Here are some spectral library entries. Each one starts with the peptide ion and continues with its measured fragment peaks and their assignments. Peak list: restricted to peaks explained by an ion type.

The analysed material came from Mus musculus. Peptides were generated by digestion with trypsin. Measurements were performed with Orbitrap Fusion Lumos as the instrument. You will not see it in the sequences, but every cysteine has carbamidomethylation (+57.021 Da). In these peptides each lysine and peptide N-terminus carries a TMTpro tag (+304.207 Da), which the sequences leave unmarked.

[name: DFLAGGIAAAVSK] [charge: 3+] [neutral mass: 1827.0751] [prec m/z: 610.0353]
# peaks
120.0814 (14%) F immonium
143.0825 (6%) internal AA
214.1199 (5%) internal AAA
305.2174 (10%) intact tag
420.2468 (8%) b1
451.3220 (27%) y1
538.3538 (54%) y2
567.3109 (23%) b2
637.4219 (15%) y3
680.3974 (30%) b3
708.4632 (6%) y4
751.4405 (13%) b4
779.5015 (5%) y5
808.4623 (7%) b5
850.5447 (5%) y6
865.4770 (100%) b6
Conf.: 0.99

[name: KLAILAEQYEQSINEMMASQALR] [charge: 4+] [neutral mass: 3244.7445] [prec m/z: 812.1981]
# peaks
101.0713 (22%) Q immonium
136.0763 (79%) Y immonium
175.1200 (38%) y1
461.3274 (39%) b3++
517.8659 (92%) b4++
574.4114 (79%) b5++
609.9271 (83%) b6++
645.3709 (37%) y6
674.4484 (93%) b7++
738.4798 (100%) b8++
776.4172 (47%) y7
907.4572 (22%) y8
1150.5443 (48%) y10
Conf.: 0.99

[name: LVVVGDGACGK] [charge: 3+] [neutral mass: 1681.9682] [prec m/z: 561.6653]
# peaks
145.0615 (2%) internal GD-CO
157.0979 (2%) internal VG
173.0565 (8%) internal GD
218.0608 (2%) internal CG
226.1659 (2%) y1++
230.0777 (8%) internal GDG
254.6771 (2%) y2++
272.1266 (8%) internal VGD
301.1160 (2%) internal GDGA
305.2152 (13%) intact tag
329.1486 (2%) internal VGDG
334.6906 (8%) y3++
390.3054 (7%) a1
418.3007 (33%) b1
451.3233 (19%) y1
489.3756 (3%) a2
508.3437 (57%) y2
517.3690 (67%) b2
588.4442 (6%) a3
616.4378 (100%) b3
668.3751 (26%) y3
687.5152 (3%) a4
715.5088 (19%) b4
772.5326 (2%) b5
796.4301 (1%) y5
887.5511 (5%) b6
944.5875 (7%) b7
968.4783 (2%) y7
Conf.: 0.99